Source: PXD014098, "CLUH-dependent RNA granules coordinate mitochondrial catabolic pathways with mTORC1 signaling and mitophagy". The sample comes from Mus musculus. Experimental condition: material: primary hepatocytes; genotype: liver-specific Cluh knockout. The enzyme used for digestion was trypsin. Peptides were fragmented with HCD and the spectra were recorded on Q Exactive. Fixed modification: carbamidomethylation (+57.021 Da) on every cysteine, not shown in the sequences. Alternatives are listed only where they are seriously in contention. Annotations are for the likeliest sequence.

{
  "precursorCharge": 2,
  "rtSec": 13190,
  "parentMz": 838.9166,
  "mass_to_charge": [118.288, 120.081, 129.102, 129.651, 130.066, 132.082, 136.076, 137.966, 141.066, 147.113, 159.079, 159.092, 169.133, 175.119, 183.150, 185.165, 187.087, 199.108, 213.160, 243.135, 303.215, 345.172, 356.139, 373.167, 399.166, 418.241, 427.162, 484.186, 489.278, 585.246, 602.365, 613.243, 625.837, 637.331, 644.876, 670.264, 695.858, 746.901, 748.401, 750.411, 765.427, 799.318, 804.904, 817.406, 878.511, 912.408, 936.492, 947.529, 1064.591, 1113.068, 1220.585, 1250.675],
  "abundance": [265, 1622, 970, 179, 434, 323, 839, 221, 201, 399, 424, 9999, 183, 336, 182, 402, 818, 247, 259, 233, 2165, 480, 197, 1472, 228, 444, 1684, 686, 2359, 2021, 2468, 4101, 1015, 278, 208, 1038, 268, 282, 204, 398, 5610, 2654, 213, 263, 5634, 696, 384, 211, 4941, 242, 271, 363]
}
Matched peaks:
| m/z | ion |
|---|---|
| 147.11 | y(1) |
| 303.22 | y(2) |
| 418.24 | y(3) |
| 489.28 | y(4) |
| 602.37 | y(5) |
| 765.43 | y(6) |
| 878.51 | y(7) |
| 1064.59 | y(8) |
| 1250.68 | y(9) |
| 625.84 | y(9)²⁺ |
| 427.16 | b(3) |
| 613.24 | b(4) |
| 799.32 | b(5) |
| 912.41 | b(6) |
| 129.10 | y(1)-H2O |
| 748.40 | y(6)-NH3 |
| 399.17 | a(3) |
| 585.25 | a(4) |
| 345.17 | internal WW-CO |
| 373.17 | internal WW |
| 136.08 | imm(Y) |
| 159.09 | imm(W) |
Best hit: [-17.0265]-QEWWWLYIADRK (0.99)
Molecular formula: C83H109N19O19
Explained intensity: 82%
Cleavages seen: 9 of 11
Species: Mus musculus
Order taken from the database: Q1-W3